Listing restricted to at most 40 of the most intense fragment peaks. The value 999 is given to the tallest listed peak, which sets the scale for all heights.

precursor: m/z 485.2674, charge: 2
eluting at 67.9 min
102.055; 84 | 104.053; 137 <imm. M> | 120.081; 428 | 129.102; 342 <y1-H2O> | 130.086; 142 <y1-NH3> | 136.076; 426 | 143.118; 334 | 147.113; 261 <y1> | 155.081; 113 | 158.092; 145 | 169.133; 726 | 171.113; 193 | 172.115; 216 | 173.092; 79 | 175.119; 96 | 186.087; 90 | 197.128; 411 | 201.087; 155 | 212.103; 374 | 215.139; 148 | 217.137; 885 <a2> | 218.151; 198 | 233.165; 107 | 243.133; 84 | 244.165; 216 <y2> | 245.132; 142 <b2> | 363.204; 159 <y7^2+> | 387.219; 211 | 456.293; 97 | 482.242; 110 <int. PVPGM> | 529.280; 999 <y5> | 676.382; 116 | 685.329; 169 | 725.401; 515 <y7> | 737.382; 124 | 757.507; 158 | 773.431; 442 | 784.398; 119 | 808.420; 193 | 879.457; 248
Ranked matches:
1. MIPVPGMPK (confidence 0.99)
Elemental formula: C44H76N10O10S2
Mass error: +1.6 ppm
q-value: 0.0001

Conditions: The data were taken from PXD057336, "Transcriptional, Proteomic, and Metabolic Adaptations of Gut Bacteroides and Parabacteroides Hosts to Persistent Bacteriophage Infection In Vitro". Digestion was done with trypsin. Instrument and fragmentation method: Orbitrap Exploris 480, HCD.